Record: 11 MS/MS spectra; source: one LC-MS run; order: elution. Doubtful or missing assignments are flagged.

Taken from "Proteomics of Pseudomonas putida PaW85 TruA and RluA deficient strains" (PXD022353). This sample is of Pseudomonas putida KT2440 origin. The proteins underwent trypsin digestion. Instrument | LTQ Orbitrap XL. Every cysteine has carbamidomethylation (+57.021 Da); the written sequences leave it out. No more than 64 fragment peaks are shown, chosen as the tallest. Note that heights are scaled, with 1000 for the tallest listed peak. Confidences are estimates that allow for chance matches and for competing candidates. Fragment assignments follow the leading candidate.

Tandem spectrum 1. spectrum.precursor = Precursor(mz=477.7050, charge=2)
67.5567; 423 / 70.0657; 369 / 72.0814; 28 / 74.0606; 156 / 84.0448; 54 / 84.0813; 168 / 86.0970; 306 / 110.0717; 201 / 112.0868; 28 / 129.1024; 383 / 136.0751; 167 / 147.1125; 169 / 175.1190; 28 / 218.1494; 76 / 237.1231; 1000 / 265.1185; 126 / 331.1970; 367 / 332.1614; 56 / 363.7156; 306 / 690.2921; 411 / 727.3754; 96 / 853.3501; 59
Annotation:
  237.1231 a2
  690.2921 y6
  129.1024 y1-H2O
  70.0657 P immonium
  331.1970 y3
  147.1125 y1
  84.0813 K-NH3 immonium
  136.0751 Y immonium
  74.0606 a1
  265.1185 b2
  853.3501 y7
  84.0448 E-H2O immonium
ID: TYEDDPSK
Conf.: 85%
Could also be: something else (prob. 15%)

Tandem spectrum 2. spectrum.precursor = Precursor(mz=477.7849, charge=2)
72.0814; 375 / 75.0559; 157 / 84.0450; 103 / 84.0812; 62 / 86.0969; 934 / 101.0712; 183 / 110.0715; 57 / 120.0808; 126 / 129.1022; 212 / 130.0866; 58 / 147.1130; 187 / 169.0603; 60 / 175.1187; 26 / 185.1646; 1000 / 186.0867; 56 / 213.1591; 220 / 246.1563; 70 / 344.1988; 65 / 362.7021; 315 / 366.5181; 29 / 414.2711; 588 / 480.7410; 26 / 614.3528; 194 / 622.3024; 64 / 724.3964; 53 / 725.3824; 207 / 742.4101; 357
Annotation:
  185.1646 a2
  86.0969 L/I immonium
  414.2711 y4
  72.0814 V immonium
  742.4101 y7
  362.7021 y7-H2O²⁺
  213.1591 b2
  129.1022 y1-H2O
  725.3824 y7-NH3
  614.3528 y6
  147.1130 y1
  101.0712 Q immonium
  84.0450 E-H2O immonium
  84.0812 K-NH3 immonium
  130.0866 y1-NH3
  724.3964 y7-H2O
ID: LVQAEPGLK
Conf.: 90%

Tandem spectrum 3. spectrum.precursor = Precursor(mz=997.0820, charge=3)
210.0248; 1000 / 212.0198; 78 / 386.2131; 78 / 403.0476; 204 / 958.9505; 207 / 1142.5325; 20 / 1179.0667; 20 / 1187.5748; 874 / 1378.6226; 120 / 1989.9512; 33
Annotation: no assignments
ID: no confident match

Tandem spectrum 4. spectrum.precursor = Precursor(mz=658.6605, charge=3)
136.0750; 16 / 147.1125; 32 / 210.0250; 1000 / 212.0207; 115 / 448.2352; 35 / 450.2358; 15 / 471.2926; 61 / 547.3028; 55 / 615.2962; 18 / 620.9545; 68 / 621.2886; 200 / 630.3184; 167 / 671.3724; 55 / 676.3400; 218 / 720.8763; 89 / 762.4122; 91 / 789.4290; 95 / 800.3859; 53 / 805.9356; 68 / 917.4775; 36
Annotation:
  676.3400 y5
  789.4290 y6
  547.3028 y4
  800.3859 b7
  917.4775 y7
  448.2352 y3
  450.2358 y7-H2O²⁺
ID: ITREDGQQEQIEVLCR
Conf.: 90%

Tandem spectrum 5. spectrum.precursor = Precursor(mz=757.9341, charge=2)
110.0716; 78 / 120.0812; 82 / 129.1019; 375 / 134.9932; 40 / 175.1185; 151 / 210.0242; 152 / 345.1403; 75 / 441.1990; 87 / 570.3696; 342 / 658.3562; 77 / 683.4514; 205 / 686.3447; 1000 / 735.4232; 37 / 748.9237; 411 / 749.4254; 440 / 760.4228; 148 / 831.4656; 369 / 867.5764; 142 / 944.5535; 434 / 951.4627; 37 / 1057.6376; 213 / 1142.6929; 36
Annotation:
  749.4254 parent-NH3²⁺
  944.5535 y8
  748.9237 parent-H2O²⁺
  831.4656 y7
  1057.6376 y9
  175.1185 y1
  760.4228 y6
  441.1990 b4-NH3
  345.1403 b3
ID: QSELLLASQELKR
Conf.: 90%

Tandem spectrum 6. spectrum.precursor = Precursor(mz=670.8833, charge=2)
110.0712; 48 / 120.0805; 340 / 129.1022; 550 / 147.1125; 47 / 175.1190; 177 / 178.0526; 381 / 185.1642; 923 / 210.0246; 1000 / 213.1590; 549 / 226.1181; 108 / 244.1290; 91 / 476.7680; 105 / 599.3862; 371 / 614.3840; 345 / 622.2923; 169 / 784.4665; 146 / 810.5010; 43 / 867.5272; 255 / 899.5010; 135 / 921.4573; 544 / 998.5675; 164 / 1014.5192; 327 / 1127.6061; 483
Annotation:
  129.1022 a2
  614.3840 y6
  867.5272 y9
  998.5675 y10
  226.1181 b3-H2O
  244.1290 b3
  147.1125 y1
  810.5010 y8
ID: VGSVMGPVPGVLTK
Conf.: 90%
Apparently also in the isolation window: IVLDDGQPLLTR, charge 2, m/z 670.38; its peaks: y1 175.1190, b2 213.1590, y5 599.3862, y7 784.4665, y9 1014.5192, y10 1127.6061

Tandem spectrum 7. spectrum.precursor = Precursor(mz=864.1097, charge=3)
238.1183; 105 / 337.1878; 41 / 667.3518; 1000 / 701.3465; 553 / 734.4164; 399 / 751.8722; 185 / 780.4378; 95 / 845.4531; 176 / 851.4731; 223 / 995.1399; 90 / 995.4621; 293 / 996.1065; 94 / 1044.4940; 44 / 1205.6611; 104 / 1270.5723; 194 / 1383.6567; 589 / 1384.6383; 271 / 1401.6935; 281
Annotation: no assignments
ID: unknown

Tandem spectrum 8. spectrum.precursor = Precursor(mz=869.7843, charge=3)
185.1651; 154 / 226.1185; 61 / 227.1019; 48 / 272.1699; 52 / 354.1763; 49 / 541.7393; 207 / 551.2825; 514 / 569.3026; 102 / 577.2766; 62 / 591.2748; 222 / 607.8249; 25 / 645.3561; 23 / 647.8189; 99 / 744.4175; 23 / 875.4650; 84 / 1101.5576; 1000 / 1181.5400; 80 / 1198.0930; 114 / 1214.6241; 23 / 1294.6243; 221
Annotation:
  1101.5576 y10
  551.2825 y10²⁺
  1294.6243 b12
  185.1651 a2
  1198.0930 y22²⁺
  569.3026 internal-PQQSK
  647.8189 b12²⁺
  875.4650 y8
  226.1185 internal-PQ
  354.1763 internal-PQQ
  227.1019 internal-PE
  607.8249 y11²⁺
  645.3561 y6
  744.4175 y7
ID: VLPQQSKPGEDDVLPEMVQGEALK
Conf.: 65%
Could also be: VLPQQSKPGEDDVLPEMAQGEVLK (prob. 20%)
Different peptides fit this precursor.

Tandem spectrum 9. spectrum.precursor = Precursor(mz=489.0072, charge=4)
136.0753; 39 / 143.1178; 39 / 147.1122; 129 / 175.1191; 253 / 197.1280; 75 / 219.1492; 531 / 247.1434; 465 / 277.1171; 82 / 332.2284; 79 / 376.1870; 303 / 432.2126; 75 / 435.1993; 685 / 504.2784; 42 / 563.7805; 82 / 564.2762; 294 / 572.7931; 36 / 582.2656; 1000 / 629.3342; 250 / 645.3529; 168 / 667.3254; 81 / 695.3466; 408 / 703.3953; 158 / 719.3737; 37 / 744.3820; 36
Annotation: no assignments
ID: no confident match

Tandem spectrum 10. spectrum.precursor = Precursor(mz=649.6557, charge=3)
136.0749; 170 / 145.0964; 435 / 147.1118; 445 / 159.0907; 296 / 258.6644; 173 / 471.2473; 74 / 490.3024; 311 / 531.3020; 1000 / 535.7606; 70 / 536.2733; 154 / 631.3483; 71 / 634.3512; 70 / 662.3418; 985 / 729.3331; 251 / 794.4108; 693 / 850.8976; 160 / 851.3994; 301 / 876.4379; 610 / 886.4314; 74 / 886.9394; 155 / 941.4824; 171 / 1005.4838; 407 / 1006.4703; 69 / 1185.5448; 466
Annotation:
  531.3020 b4
  662.3418 b5
  794.4108 y6
  876.4379 b7
  1185.5448 y9
  147.1118 y1
  1005.4838 b8
  851.3994 b13²⁺+i
  258.6644 y4²⁺
  941.4824 y7
  136.0749 Y immonium
  850.8976 b13²⁺
  886.9394 y14-H2O²⁺+i
  886.4314 y14-H2O²⁺
  471.2473 y7²⁺
  631.3483 y5
  634.3512 a5
  535.7606 y8²⁺
ID: RFINMVDEFYDRNVK at M+1
Conf.: 90%

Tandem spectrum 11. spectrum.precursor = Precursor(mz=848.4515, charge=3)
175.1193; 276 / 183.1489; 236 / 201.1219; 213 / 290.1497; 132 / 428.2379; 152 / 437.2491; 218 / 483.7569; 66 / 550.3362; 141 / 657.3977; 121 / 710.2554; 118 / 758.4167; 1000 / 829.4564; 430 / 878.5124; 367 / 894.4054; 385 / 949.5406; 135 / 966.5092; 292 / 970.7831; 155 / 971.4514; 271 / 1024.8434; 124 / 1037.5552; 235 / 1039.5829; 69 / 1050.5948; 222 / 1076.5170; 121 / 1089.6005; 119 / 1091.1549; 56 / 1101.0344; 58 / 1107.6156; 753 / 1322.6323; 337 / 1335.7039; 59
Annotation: no assignments
ID: no peptide assigned